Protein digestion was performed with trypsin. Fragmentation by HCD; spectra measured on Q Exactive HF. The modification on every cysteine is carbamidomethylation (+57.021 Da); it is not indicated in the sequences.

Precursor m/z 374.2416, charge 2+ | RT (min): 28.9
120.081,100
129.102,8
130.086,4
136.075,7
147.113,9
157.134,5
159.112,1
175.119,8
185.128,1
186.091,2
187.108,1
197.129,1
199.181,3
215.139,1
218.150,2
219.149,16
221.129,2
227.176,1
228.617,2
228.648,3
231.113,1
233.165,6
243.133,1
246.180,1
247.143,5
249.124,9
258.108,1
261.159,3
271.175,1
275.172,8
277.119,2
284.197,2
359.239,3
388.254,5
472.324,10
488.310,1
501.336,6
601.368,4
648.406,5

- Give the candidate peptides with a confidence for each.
  VFLLGAK
Confidence: firm, 99%
Close rivals: none found

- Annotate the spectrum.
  {"Imm-F": 120.081, "y1-H2O": 129.102, "y1-NH3": 130.086, "y1": 147.113, "internal-LL-CO": 199.181, "y2": 218.150, "a2": 219.149, "internal-LL": 227.176, "internal-FL-CO": 233.165, "b2": 247.143, "internal-FL": 261.159, "y3": 275.172, "internal-LLG": 284.197, "y4": 388.254, "y5": 501.336, "b6": 601.368, "y6": 648.406}

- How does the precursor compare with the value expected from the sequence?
  A theoretical m/z of 374.2418 puts the error at -0.6 ppm.